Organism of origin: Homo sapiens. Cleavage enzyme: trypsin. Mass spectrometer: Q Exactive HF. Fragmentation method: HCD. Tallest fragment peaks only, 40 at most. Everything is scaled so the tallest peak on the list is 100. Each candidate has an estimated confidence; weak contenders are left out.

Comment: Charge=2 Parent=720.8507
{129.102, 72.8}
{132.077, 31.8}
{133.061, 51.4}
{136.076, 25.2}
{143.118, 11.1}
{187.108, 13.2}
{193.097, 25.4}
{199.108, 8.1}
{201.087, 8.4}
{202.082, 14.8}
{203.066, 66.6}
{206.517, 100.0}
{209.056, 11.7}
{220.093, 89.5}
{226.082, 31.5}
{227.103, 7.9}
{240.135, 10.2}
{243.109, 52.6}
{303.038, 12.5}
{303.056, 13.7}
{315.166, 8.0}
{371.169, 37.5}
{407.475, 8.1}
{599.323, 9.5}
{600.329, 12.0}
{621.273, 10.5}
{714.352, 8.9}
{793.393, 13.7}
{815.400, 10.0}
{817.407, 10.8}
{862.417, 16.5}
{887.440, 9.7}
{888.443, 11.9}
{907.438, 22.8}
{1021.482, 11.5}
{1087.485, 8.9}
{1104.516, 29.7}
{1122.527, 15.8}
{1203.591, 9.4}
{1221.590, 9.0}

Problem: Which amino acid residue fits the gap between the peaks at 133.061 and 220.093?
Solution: Measured gap 87.032 versus residue mass 87.032: a match to serine (S).

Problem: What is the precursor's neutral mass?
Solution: Neutral mass: 1439.687 Da; formula: (m/z − 1.00728) × 2.

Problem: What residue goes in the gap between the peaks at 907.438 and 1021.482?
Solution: It works out to 114.044, which fits asparagine (N) (residue mass 114.043).

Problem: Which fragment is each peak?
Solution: 133.061: y1 | 220.093: y2 | 243.109: b2 | 371.169: b3 | 793.393: b7 | 907.438: b8 | 1021.482: b9 | 1122.527: b10 | 1221.590: b11 | 202.082: y2-H2O | 203.066: y2-NH3 | 226.082: b2-NH3 | 1104.516: b10-H2O | 1203.591: b11-H2O | 187.108: VS internal | 315.166: NTV internal

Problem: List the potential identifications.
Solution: NQQITHANNTVSN
Posterior probability: 0.99

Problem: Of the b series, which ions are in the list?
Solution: b2, b3, b7, b8, b9, b10 and b11.

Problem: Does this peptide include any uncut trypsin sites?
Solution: No missed cleavages.

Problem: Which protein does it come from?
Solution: Heat shock protein 105 kDa (HSPH1, Q92598), residues 54 to 66.

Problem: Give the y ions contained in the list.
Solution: y1 and y2.